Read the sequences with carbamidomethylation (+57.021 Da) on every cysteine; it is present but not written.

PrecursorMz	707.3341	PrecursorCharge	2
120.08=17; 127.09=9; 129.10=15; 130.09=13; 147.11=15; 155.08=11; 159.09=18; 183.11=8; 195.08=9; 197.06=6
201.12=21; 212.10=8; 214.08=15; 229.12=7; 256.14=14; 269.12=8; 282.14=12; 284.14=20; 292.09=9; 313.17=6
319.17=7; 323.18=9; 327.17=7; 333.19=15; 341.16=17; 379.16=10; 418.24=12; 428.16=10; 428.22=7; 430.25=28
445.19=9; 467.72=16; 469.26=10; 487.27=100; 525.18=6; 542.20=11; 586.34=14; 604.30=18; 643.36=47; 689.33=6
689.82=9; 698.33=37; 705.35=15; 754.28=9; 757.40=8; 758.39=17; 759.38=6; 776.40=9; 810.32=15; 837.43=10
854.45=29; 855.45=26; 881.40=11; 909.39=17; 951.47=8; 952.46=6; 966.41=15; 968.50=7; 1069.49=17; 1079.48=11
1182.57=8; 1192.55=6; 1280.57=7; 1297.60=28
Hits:
1. GDLCNPNGVGPWK	near certain, 99%
PTMs: only the fixed ones; Calculated monoisotopic mass: 1412.6507 Da; Precursor mass error: +2.1 ppm; Backbone bonds with an ion: 9 of 12; Stretches of unproven order: G1-C4
Ion assignments:
  487.27 y4+
  643.36 y6+
  698.33 p-H2O++
  854.45 y8+
  430.25 y3+
  201.12 int(DL-CO)
  284.14 int(PW)
  159.09 immonium W
  909.39 b9-H2O+
  341.16 int(GPW)
  147.11 y1+
  810.32 b8-H2O+
  966.41 b10-H2O+
  129.10 y1-H2O+
  333.19 y2+
  586.34 y5+
  256.14 int(PW-CO)
  130.09 y1-NH3+
  155.08 int(GP)
  542.20 b5-H2O+
  469.26 y4-H2O+
  837.43 y8-NH3+
  428.16 b4-H2O+
  127.09 int(GP-CO)
  754.28 b7-NH3+
  757.40 y7+
  951.47 y9-NH3+
  212.10 int(NP)
  269.12 int(PNG)
  229.12 int(DL)
  968.50 y9+

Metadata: Sample organism: Homo sapiens. The proteins were cleaved with trypsin. The method of fragmentation was HCD.